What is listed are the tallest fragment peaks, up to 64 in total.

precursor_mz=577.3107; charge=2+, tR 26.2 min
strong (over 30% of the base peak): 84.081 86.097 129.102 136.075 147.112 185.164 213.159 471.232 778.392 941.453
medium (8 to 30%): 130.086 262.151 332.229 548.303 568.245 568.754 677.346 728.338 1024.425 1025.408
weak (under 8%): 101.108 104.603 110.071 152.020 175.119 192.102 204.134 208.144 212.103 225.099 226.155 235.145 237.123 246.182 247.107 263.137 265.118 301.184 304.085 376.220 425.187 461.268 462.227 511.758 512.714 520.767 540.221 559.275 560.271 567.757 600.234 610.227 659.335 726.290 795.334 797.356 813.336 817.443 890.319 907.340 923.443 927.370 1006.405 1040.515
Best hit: LVYTESEKGK
Confidence: 99%
Alternatives: nothing close
PTMs: none
Elemental formula: C51H84N12O18
Calculated monoisotopic mass: 1152.6027 Da
Cleavages seen: 9 of 9
Termini: one end was not made by the enzyme
Marked peaks: K-NH3 immonium at 84.081 | L/I immonium at 86.097 | K immonium at 101.108 | y1-H2O+ at 129.102 | y1-NH3+ at 130.086 | Y immonium at 136.075 | y1+ at 147.112 | a2+ at 185.164 | y2+ at 204.134 | b2+ at 213.159 | internal VY-CO at 235.145 | internal YT-CO at 237.123 | internal YT-H2O at 247.107 | internal VY at 263.137 | internal YT at 265.118 | y3+ at 332.229 | b3+ at 376.220 | y4+ at 461.268 | y8-H2O++ at 462.227 | y8++ at 471.232 | y9-H2O++ at 511.758 | y9++ at 520.767 | y5+ at 548.303 | y6-H2O+ at 659.335 | y6+ at 677.346 | y7+ at 778.392 | y8-H2O+ at 923.443 | y8+ at 941.453 | y9+ at 1040.515

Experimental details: The analysed material came from Maribacter sp. MAR_2009_72. Sample details: strain: MAR_2009_72 (DSM 29384); material: cells; medium: HaHa_100V with 0.3 g/L casamino acids; treatment: galactose; dose: 2 g/L; time: harvest at OD600 0.25. Digest: trypsin. The mass spectrometer used was Q Exactive HF, with HCD as the fragmentation method.